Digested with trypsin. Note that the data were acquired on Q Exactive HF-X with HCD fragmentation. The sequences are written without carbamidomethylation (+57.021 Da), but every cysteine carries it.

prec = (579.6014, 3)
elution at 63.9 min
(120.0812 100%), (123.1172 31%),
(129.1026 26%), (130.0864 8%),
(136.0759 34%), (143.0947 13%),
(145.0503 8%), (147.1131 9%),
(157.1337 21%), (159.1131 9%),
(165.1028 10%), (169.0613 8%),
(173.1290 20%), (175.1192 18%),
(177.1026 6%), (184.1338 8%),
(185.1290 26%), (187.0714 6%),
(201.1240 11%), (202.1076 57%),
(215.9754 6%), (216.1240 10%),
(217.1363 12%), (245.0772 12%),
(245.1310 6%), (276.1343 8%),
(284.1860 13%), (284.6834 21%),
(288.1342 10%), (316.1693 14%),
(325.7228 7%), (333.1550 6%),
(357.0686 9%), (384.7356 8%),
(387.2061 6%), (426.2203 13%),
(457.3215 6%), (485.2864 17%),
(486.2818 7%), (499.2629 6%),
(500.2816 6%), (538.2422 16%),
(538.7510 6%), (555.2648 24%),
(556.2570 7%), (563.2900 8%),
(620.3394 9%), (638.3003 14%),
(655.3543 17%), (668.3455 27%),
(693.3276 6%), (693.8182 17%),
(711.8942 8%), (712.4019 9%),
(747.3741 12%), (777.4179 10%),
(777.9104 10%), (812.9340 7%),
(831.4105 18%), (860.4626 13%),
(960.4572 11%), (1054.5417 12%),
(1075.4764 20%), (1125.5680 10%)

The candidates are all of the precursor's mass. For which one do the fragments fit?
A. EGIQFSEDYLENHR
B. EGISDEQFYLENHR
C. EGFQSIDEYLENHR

C - EGFQSIDEYLENHR.

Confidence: almost certain
Ions assigned:
m/z 175.1192: y1
m/z 426.2203: y3
m/z 555.2648: y4
m/z 668.3455: y5
m/z 831.4105: y6
m/z 960.4572: y7
m/z 1075.4764: y8
m/z 538.2422: y8++
m/z 638.3003: y10++
m/z 187.0714: b2
m/z 693.3276: y11-H2O++
m/z 693.8182: y11-NH3++
m/z 169.0613: b2-H2O
m/z 333.1550: internal-GFQ
m/z 120.0812: immonium F
m/z 136.0759: immonium Y